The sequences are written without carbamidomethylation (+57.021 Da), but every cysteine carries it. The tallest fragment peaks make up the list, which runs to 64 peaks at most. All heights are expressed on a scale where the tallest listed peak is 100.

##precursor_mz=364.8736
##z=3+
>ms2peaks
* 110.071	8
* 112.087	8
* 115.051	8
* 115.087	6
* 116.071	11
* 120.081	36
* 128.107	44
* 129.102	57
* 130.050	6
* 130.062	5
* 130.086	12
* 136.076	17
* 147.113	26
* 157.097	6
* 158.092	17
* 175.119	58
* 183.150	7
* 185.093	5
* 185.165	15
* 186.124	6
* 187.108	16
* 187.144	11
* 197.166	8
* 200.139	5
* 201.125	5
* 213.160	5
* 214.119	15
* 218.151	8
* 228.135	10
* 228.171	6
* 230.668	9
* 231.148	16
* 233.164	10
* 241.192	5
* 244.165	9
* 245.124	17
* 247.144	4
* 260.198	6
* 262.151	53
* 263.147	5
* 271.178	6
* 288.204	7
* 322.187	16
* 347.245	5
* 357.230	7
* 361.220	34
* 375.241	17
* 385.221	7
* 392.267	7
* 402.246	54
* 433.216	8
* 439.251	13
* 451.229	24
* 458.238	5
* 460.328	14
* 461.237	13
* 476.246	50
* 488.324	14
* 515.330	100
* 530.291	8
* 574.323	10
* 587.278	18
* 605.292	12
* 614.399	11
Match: KVFIEDVSR
Certainty: almost certain, 99%
PTMs: none; Calculated mass: 1091.5975 Da; Share of listed intensity explained: 36%; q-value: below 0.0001; Order taken from the database: K1-V2
Identified fragments: 175.119 = y1+; 262.151 = y2+; 361.220 = y3+; 476.246 = y4+; 605.292 = y5+; 228.171 = b2+; 375.241 = b3+; 488.324 = b4+; 158.092 = y1-NH3+; 245.124 = y2-NH3+; 458.238 = y4-H2O+; 587.278 = y5-H2O+; 357.230 = b3-H2O+; 347.245 = a3+; 460.328 = a4+; 112.087 = R-NH3 immonium; 120.081 = F immonium

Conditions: Sample origin: Homo sapiens. Sample conditions: material: integrin adhesion complexes from keratinocytes; time: 72 h culture; extract: DTBP-crosslinked integrin adhesion complex isolation, in-gel trypsin digestion. The peptides come from proteins digested with trypsin. MS instrument: Q Exactive HF.